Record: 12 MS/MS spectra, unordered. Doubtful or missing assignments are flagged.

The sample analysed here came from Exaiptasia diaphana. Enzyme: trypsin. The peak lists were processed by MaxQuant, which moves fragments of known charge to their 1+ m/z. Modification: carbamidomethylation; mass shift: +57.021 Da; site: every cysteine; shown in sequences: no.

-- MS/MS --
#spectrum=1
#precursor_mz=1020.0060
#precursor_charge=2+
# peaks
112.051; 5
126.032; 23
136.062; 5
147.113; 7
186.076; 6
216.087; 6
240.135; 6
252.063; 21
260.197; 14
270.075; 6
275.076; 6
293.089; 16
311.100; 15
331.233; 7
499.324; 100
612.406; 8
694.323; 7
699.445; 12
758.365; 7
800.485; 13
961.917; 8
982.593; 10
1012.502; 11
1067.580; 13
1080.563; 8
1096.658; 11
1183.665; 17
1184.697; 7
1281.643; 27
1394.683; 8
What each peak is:
  147.113 y1
  260.197 y2
  331.233 y3
  499.324 y5
  612.406 y6
  699.445 y7
  800.485 y8
  1080.563 y10
  1281.643 y12
  758.365 b8
  982.593 y10-98
  1183.665 y12-98
  240.135 int(PAA)
Potential peptides:
1) ALDGSSNLSNS[+79.9663]LTSLPAAIK - fairly confident, 90%
2) ALDGSSNLS[+79.9663]NSLTSLPAAIK - doubtful, 5%
Localization is not certain.
Precursor mass error: -0.5 ppm
From protein: Ras-GAP domain-containing protein (A0A913YSJ9)
Protein positions: 2539-2558
Measured neutral mass: 2037.997 Da
Order taken from the database: A1-L8, S9-N10, S11-L12, P16-A17

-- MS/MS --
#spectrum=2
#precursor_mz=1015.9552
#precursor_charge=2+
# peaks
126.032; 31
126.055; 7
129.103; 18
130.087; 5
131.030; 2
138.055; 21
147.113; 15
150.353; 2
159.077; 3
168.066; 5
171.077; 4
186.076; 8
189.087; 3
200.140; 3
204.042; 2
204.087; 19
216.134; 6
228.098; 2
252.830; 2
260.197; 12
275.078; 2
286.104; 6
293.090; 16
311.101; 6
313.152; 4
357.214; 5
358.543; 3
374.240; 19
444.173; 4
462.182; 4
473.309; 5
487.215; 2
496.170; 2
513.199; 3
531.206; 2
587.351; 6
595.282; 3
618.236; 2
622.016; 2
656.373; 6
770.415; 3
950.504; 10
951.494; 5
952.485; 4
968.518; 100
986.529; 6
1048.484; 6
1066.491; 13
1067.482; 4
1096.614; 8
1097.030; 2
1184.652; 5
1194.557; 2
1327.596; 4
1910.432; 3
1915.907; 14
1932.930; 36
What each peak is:
  147.113 y1
  260.197 y2
  374.240 y3
  473.309 y4
  587.351 y5
  1066.491 y9
  159.077 b2
  462.182 b5
  129.103 y1-18
  130.087 y1-17
  357.214 y3-17
  656.373 y6-98
  770.415 y7-98
  968.518 y9-98
  1048.484 y9-18
  1096.614 y10-98
  228.098 b3-18
  444.173 b5-18
  531.206 b6-18
  618.236 b7-18
  171.077 int(TS-18)
  189.087 int(TS)
  216.134 int(SK)
  313.152 int(PTN)
Potential peptides:
1) GTSDTSSNSKPTNS[+79.9663]NVNLK - confident, 98%
Precursor mass error: +0.2 ppm
From protein: Ras-related protein Rab-25 (A0A913WUC1)
Protein positions: 190-208
Measured neutral mass: 2029.896 Da
Order taken from the database: G1-T2, S3-T5, S6-K10, P11-S14

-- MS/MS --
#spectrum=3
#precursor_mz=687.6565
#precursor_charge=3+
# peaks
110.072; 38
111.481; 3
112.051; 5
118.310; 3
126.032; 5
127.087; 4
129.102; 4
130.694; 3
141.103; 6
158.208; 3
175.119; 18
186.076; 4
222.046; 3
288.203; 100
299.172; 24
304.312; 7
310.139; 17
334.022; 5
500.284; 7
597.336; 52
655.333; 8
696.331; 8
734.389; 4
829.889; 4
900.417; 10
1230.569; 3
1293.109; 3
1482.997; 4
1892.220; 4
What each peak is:
  175.119 y1
  288.203 y2
  500.284 y4
  597.336 y5
  299.172 y5(2+)
  734.389 y6
  310.139 int(PPD)
  110.072 immonium H
Potential peptides:
1) KTRPTS[+79.9663]QDFADHPPDLR - tentative, 40%
2) KT[+79.9663]RPTSQDFADHPPDLR - doubtful, 30%
3) KTRPT[+79.9663]SQDFADHPPDLR - doubtful, 20%
Localization is not certain.
From protein: Tight junction protein ZO-1-like (A0A913X555)
Protein positions: 1255-1271
Measured neutral mass: 2059.948 Da

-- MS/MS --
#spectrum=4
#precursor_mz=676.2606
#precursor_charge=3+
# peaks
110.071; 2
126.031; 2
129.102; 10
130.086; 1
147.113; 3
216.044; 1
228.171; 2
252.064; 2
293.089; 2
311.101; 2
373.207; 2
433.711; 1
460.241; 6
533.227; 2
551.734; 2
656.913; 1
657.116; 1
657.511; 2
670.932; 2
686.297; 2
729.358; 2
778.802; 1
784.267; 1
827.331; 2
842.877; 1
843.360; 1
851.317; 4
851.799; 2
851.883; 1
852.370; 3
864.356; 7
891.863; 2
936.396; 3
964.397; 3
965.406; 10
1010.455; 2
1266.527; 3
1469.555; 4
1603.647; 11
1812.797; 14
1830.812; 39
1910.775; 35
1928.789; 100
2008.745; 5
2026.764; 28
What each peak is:
  147.113 y1
  373.207 y3
  460.241 y4
  864.356 y8
  965.406 y9
  551.734 y10(2+)
  228.171 b2
  784.267 b13(2+)
  129.102 y1-18
  130.086 y1-17
  851.317 y15-98(2+)
  827.331 b7-98
  964.397 b8-98
  533.227 b9-98(2+)
  1469.555 b13-98
  778.802 b14-98(2+)
  2026.764 p
  110.071 immonium H
Potential peptides:
1) KVS[+79.9663]EAS[+79.9663]YHTSDSDSPEK - leaning, 75%
2) KVS[+79.9663]EASY[+79.9663]HTSDSDSPEK - doubtful, 10%
3) KVSEAS[+79.9663]Y[+79.9663]HTSDSDSPEK - doubtful, 5%
Localization is not certain.
From protein: START domain-containing protein (A0A913YAM3)
Protein positions: 253-269
Measured neutral mass: 2025.760 Da

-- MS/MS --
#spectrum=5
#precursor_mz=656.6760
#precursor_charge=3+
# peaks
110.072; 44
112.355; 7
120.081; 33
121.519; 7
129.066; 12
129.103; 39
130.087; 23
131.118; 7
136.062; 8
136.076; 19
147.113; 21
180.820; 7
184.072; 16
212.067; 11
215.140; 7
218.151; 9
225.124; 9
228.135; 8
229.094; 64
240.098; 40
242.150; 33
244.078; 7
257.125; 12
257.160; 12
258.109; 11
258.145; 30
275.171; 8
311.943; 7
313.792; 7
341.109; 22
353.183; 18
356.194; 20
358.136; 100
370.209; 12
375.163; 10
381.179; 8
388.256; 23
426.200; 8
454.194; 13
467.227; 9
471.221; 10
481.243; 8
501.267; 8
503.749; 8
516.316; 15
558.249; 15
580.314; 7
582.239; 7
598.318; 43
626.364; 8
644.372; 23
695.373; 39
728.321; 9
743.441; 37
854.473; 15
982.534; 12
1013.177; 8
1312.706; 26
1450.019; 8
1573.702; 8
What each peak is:
  147.113 y1
  275.171 y2
  388.256 y3
  516.316 y4
  644.372 y5
  743.441 y6
  229.094 b2
  358.136 b3
  471.221 b4
  728.321 b6
  129.103 y1-18
  130.087 y1-17
  257.160 y2-18
  258.145 y2-17
  854.473 y7-17
  982.534 y8-17
  212.067 b2-17
  341.109 b3-17
  454.194 b4-17
  228.135 int(QV)
  240.098 int(EQ-18)
  242.150 int(QL)
  257.125 int(QQ)
  258.109 int(EQ)
  356.194 int(QQV)
  370.209 int(QLQ)
Potential peptides:
1) NNEIEQLQQQVQQLQK - confident, 99%
Precursor mass error: -0.5 ppm
From protein: Nucleoprotein TPR (A0A913YZU1)
Protein positions: 1659-1674
Measured neutral mass: 1967.006 Da
Order taken from the database: E5-Q6, L7-Q10

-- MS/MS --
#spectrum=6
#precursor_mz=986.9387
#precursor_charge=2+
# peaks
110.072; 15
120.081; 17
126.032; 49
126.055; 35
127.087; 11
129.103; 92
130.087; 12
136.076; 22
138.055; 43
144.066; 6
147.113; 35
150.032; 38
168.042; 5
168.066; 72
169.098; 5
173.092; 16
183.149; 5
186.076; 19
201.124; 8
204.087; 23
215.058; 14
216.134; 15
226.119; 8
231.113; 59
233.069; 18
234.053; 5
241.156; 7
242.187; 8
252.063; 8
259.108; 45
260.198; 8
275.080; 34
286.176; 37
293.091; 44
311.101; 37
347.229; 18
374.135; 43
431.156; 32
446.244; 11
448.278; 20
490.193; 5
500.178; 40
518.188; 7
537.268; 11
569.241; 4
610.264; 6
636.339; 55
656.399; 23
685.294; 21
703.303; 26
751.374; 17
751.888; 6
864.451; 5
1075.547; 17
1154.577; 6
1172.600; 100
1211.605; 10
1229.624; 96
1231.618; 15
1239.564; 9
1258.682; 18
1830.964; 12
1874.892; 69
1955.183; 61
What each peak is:
  147.113 y1
  260.198 y2
  347.229 y3
  448.278 y4
  636.339 y6
  751.374 y7
  864.451 y8
  1075.547 y10
  1172.600 y11
  1229.624 y12
  129.103 y1-18
  130.087 y1-17
  242.187 y2-18
  1211.605 y12-18
  259.108 b2-98
  374.135 b3-98
  431.156 b4-98
  518.188 b5-98
  703.303 b7-98
  1239.564 b12-98
  537.268 int(PPNID)
  120.081 immonium F
Potential peptides:
1) [+42.0106]-S[+79.9663]FDGSKGPPNIDGMTSLK - confident, 99%
Precursor mass error: -1.0 ppm
From protein: RRM domain-containing protein (A0A913XA58)
Protein positions: 2-19
Measured neutral mass: 1971.863 Da
Order taken from the database: S1-K6, P9-N10, G13-M14

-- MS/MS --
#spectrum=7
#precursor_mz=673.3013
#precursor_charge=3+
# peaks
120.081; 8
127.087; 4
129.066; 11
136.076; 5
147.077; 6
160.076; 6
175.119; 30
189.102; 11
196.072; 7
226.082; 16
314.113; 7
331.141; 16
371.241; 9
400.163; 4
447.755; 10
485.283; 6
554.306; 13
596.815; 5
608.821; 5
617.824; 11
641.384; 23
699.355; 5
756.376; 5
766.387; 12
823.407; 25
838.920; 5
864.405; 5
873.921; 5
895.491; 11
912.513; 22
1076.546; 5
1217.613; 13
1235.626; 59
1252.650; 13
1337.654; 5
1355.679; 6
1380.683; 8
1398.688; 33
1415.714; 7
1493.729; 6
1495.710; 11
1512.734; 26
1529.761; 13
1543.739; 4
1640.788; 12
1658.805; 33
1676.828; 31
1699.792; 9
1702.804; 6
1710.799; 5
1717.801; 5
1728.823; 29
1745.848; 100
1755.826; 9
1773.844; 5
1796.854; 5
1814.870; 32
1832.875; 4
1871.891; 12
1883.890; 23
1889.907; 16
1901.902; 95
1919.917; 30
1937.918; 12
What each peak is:
  175.119 y1
  371.241 y3
  485.283 y4
  641.384 y5
  912.513 y7
  1252.650 y10
  1415.714 y11
  1529.761 y12
  1676.828 y13
  838.920 y13(2+)
  895.491 y7-17
  447.755 y7-18(2+)
  1235.626 y10-17
  617.824 y10-18(2+)
  1398.688 y11-17
  699.355 y11-18(2+)
  1512.734 y12-17
  756.376 y12-18(2+)
  1658.805 y13-18
  1745.848 y14-18
  873.921 y14-17(2+)
  1832.875 y15-18
  120.081 immonium F
  136.076 immonium Y
Potential peptides:
1) S[+79.9663]SSFNYPQDRDRNPVR - tentative, 60%
2) SS[+79.9663]SFNYPQDRDRNPVR - doubtful, 25%
3) SSS[+79.9663]FNYPQDRDRNPVR - doubtful, 15%
Localization is not certain.
From protein: Class II aldolase/adducin N-terminal domain-containing protein (A0A913WXJ3)
Protein positions: 400-415
Measured neutral mass: 2016.882 Da

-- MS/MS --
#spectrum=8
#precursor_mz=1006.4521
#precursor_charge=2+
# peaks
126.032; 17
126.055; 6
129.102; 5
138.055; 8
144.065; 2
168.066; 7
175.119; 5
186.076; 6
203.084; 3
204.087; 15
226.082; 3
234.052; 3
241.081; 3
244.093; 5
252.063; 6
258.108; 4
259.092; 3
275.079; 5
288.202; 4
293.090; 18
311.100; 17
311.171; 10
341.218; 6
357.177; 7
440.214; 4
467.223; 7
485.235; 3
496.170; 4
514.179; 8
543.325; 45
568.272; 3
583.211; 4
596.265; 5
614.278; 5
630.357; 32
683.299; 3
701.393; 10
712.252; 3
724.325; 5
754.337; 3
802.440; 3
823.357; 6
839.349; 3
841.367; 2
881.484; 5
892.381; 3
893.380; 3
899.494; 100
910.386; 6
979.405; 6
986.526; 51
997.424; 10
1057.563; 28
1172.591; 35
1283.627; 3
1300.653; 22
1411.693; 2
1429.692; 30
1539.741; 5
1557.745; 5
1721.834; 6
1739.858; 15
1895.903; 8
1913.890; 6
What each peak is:
  175.119 y1
  288.202 y2
  543.325 y5
  630.357 y6
  701.393 y7
  802.440 y8
  899.494 y9
  986.526 y10
  1057.563 y11
  1172.591 y12
  1300.653 y13
  1429.692 y14
  1557.745 y15
  583.211 b5
  712.252 b6
  881.484 y9-18
  1283.627 y13-17
  1411.693 y14-18
  1539.741 y15-18
  1739.858 y17-98
  244.093 b3-98
  357.177 b4-98
  485.235 b5-98
  614.278 b6-98
  258.108 int(QE)
Potential peptides:
1) SSS[+79.9663]LQEQDASPTASPGTIR - leaning, 80%
2) S[+79.9663]SSLQEQDASPTASPGTIR - doubtful, 10%
3) SS[+79.9663]SLQEQDASPTASPGTIR - doubtful, 10%
Localization is not certain.
From protein: Uncharacterized protein (A0A913YL31)
Protein positions: 22-40
Measured neutral mass: 2010.890 Da

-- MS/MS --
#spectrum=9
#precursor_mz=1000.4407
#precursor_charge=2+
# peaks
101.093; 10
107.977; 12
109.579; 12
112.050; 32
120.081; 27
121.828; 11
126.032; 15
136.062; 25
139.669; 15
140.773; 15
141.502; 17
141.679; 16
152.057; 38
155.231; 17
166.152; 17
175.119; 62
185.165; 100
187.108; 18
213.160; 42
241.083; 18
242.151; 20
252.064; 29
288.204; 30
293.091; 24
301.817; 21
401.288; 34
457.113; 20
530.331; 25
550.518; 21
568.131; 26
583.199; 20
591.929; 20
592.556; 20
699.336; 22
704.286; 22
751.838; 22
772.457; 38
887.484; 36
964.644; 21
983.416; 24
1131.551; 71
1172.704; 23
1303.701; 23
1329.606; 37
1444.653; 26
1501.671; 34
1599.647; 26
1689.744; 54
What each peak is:
  175.119 y1
  288.204 y2
  401.288 y3
  530.331 y4
  772.457 y6
  887.484 y7
  1131.551 y9
  1599.647 y13
  213.160 b2
  1444.653 y12-98
  1501.671 y13-98
  1689.744 y15-98
  185.165 a2
  187.108 int(VS)
Potential peptides:
1) IVSTGDT[+79.9663]DDEDELELLR - confident, 99%
Precursor mass error: -0.1 ppm
From protein: Uncharacterized protein (A0A913WST1)
Protein positions: 16-32
Measured neutral mass: 1998.867 Da
Order taken from the database: I1-V2, S3-T4, G5-D8, D9-E10, E12-L13

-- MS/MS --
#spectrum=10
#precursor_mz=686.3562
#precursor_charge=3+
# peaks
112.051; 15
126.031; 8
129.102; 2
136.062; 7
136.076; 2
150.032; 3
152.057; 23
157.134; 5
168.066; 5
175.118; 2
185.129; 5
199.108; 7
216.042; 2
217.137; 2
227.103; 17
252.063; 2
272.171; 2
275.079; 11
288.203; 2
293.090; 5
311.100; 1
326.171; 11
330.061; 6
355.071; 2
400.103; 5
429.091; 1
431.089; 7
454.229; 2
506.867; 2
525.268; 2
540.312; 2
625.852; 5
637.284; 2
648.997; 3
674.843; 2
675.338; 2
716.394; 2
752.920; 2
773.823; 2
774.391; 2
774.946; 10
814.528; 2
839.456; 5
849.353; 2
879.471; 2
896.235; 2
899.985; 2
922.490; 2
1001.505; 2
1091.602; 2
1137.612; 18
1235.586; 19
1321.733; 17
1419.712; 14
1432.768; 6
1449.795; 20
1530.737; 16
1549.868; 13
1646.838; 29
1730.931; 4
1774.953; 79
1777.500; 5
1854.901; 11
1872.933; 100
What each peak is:
  175.118 y1
  1235.586 y11
  674.843 y12(2+)
  1419.712 y13
  774.391 y14(2+)
  1646.838 y15
  1872.933 y17
  185.129 b2
  1137.612 y11-98
  625.852 y12-98(2+)
  1321.733 y13-98
  1449.795 y14-98
  1530.737 y14-17
  839.456 y16-98(2+)
  1774.953 y17-98
  1854.901 y17-18
  157.134 a2
  199.108 int(PT)
  227.103 int(PE)
  326.171 int(PEV)
  454.229 int(PEVQ)
  525.268 int(PEVQA)
  675.338 y12(2+)+i
Potential peptides:
1) IAPEVQALPSVRPTS[+79.9663]QAGR - tentative, 45%
2) IAPEVQALPSVRPT[+79.9663]SQAGR - doubtful, 20%
3) IAPEVQALPS[+79.9663]VRPTSQAGR - doubtful, 20%
Localization is not certain.
From protein: dual-specificity kinase (A0A913XMV2)
Protein positions: 85-103
Measured neutral mass: 2056.047 Da

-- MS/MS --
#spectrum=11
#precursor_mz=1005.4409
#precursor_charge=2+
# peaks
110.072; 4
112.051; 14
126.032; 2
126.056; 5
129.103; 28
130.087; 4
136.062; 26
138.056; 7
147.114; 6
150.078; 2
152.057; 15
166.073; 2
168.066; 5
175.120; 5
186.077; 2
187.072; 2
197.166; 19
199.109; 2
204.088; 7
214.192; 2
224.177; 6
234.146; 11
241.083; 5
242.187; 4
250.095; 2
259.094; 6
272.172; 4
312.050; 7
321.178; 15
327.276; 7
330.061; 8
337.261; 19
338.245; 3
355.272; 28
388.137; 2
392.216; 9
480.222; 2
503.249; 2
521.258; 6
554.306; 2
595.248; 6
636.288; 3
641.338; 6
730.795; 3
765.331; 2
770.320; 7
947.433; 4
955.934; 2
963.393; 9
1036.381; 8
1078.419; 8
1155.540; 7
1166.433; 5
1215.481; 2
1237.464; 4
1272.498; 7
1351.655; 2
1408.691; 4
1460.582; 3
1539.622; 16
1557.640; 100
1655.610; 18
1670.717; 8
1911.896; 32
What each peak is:
  147.114 y1
  234.146 y2
  321.178 y3
  392.216 y4
  521.258 y5
  636.288 y6
  765.331 y7
  1655.610 y15
  242.187 b2
  355.272 b3
  129.103 y1-18
  130.087 y1-17
  503.249 y5-18
  963.393 y9-98
  1078.419 y10-98
  1215.481 y11-98
  1272.498 y12-98
  1460.582 y14-98
  730.795 y14-98(2+)
  1557.640 y15-98
  1670.717 y16-98
  224.177 b2-18
  337.261 b3-18
  338.245 b3-17
  214.192 a2
  327.276 a3
  241.083 int(EE-18)
  259.094 int(EE)
  480.222 int(PSTGH)
  595.248 int(PSTGHD)
  110.072 immonium H
Potential peptides:
1) KLIPSTGHDS[+79.9663]EEDEASSK - confident, 99%
Precursor mass error: +2.3 ppm
From protein: Rho GTPase-activating protein 26 (A0A913YFY7)
Protein positions: 747-764
Measured neutral mass: 2008.867 Da
Order taken from the database: K1-L2, P4-E11

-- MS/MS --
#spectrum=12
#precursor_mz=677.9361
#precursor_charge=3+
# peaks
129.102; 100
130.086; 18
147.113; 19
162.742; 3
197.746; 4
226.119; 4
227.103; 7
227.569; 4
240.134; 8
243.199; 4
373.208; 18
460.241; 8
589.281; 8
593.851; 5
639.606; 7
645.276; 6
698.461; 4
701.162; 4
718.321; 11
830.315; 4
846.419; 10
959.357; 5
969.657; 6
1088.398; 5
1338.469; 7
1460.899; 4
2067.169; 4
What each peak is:
  147.113 y1
  373.208 y3
  460.241 y4
  589.281 y5
  718.321 y6
  846.419 y7
  129.102 y1-18
  130.086 y1-17
  959.357 b9-98
  1088.398 b10-98
  645.276 p-98(3+)
Potential peptides:
1) KAES[+79.9663]DDSDEEKEESPEK - tentative, 45%
2) KAESDDS[+79.9663]DEEKEESPEK - tentative, 45%
Localization is not certain.
From protein: Nop domain-containing protein (A0A913YJG0)
Protein positions: 432-448
Measured neutral mass: 2030.786 Da